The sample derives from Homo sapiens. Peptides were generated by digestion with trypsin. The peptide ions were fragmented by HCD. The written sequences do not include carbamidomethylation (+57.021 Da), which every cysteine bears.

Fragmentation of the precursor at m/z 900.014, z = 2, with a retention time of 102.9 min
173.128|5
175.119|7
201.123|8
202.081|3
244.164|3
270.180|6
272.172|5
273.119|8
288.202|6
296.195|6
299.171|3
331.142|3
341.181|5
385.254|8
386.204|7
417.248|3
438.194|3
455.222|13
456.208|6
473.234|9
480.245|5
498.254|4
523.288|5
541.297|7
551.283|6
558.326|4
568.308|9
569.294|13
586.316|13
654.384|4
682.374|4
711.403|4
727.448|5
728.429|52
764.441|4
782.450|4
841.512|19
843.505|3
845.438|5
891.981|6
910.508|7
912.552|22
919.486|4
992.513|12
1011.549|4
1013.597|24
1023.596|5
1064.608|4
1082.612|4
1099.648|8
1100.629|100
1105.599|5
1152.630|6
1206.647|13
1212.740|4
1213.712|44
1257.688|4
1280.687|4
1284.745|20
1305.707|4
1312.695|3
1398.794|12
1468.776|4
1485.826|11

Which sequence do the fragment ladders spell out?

From precursor m/z 900.014 and charge 2+, the neutral mass comes to 1798.013 Da.

The y ladder begins at 19.018 (water plus a proton) and is read from the C-terminus:
y1 175.119: +156.101 = R
y2 288.202: +113.083 = L/I
y3 417.248: +129.046 = a mass that would fit E
y ion 728.429: +311.181 = an unread stretch
y ion 841.512: +113.083 = L/I
y ion 912.552: +71.040 = A
y ion 1013.597: +101.045 = T
y ion 1100.629: +87.032 = S
y ion 1213.712: +113.083 = L/I
y ion 1284.745: +71.033 = A
y ion 1398.794: +114.049 = N
y ion 1485.826: +87.032 = S
From the last y ion up to MH+: 313.19 = an unread stretch

b ladder (N-terminus first), start = proton (1.007):
b2 201.123: +200.116 = a gap consistent with L/I + S, or T + V
b ion 586.316: +385.193 = an unread stretch

Across the two ladders, b 201.123 to the complement of y 1485.826: 113.08 = L/I

Together the steps give [200.116]LSNALSTAL[311.181][129.046]LR, with each open stretch written as its mass. Mass does not tell L from I, so L stands for either.

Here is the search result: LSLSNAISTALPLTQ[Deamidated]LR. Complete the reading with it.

Gap 200.116 -> LS (200.116)
Gap 311.181 -> PLT (311.185)
Gap 129.046 -> Q[Deamidated] (129.043)
The peptide's calculated mass is 1798.020 Da.

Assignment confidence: almost certain, 99%
Fragment matches:
- a2, 173.128
- y1, 175.119
- b2, 201.123
- internal SN, 202.081
- internal SNA, 273.119
- y2, 288.202
- b3-H2O, 296.195
- internal NAI, 299.171
- internal LSNA, 386.204
- y3, 417.248
- b5-NH3, 498.254
- a6, 558.326
- b6-H2O, 568.308
- b6-NH3, 569.294
- b6, 586.316
- b7-NH3, 682.374
- y6-NH3, 711.403
- y6, 728.429
- y7, 841.512
- y8, 912.552
- y9, 1013.597
- y10-H2O, 1082.612
- y10, 1100.629
- y11, 1213.712
- y12, 1284.745
- y13, 1398.794
- y14, 1485.826